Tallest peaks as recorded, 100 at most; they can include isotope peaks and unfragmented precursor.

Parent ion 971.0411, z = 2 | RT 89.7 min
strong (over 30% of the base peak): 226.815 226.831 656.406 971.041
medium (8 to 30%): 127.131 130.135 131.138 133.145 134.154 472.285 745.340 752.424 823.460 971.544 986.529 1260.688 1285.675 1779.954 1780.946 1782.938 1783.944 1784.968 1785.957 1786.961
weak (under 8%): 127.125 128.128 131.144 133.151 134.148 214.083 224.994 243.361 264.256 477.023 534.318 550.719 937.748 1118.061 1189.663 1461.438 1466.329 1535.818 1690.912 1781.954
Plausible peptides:
  (tmtpro)-TQFAAYLADLAPLSR, 0.99
Modified residues: a TMTpro tag on the N-terminus; Molecular formula: C83[13C]7H142N20[15N]2O25; Monoisotopic mass: 1940.0692 Da; Share of listed intensity explained: 55%; Bond coverage: 8 of 14; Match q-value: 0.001; Taxon: Bdellovibrio bacteriovorus; Precursor neutral mass: 1940.068 Da
Interpreted peaks: reporter ion 127.125, reporter ion 127.131, reporter ion 128.128, reporter ion 130.135, reporter ion 131.138, reporter ion 131.144, reporter ion 133.145, reporter ion 133.151, reporter ion 134.148, reporter ion 134.154, y4 472.285, b2 534.318, y6 656.406, b4 752.424, b5 823.460, parent²⁺ 971.041, parent²⁺ 13C 971.544, b6 986.529, y11 1189.663, y12 1260.688, b9 1285.675, y14 1535.818

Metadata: Sampled organism(s): Bdellovibrio bacteriovorus HD100. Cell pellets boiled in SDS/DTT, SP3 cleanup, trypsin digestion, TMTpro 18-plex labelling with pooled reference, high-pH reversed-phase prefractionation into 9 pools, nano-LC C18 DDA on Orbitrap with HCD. Conditions of this sample: strain: HD100 and K-12 MG1655; material: cell pellet; genotype: wild type; medium: Ca/HEPES buffer. The proteins underwent trypsin digestion. Analysis was carried out on Orbitrap Fusion Lumos.